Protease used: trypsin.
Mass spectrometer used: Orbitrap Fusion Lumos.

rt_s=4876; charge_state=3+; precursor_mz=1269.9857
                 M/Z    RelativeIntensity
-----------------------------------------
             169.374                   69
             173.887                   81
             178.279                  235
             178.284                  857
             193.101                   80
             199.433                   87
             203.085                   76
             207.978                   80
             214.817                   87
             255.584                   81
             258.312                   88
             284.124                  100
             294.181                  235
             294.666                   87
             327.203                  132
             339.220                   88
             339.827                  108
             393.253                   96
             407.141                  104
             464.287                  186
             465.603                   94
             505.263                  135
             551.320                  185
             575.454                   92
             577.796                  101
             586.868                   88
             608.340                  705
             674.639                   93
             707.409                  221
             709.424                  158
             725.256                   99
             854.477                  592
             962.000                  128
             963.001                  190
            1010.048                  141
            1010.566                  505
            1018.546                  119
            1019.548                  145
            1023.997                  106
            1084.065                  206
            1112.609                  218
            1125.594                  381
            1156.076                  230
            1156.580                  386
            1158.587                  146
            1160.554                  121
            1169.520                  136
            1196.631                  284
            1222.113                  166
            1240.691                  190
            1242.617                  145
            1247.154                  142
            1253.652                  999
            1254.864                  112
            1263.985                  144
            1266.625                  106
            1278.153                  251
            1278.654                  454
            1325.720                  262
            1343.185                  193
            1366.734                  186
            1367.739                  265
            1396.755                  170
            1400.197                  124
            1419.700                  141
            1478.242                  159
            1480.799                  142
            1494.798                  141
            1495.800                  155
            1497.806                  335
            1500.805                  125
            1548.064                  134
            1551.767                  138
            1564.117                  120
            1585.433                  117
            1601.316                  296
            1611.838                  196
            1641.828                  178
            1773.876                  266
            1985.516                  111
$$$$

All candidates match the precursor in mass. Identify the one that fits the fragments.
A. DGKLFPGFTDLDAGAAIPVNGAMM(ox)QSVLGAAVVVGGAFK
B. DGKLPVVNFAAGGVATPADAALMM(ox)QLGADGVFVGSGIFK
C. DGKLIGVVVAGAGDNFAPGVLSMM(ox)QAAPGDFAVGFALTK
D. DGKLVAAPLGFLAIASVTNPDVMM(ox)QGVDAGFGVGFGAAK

DGKLPVVNFAAGGVATPADAALMM(ox)QLGADGVFVGSGIFK, choice B.

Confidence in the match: secure, 98%
Interpreted peaks: y2 at 294.181; y4 at 464.287; y5 at 551.320; y6 at 608.340; y7 at 707.409; y8 at 854.477; y10 at 1010.566; y11 at 1125.594; y12 at 1196.631; y13 at 1253.652; y14 at 1366.734; y15 at 1494.798; y16 at 1641.828; y23++ at 1156.076; y30++ at 1419.700; b7 at 709.424; b11 at 1112.609; b14 at 1325.720; b15 at 1396.755; b16 at 1497.806; b21++ at 962.000; b22++ at 1018.546; b23++ at 1084.065; b26++ at 1278.153; b3-NH3 at 284.124; precursor-H2O+++ at 1263.985; int MM(ox)Q at 407.141; y23++ 13C at 1156.580; b26++ 13C at 1278.654; y14 13C at 1367.739; y15 13C at 1495.800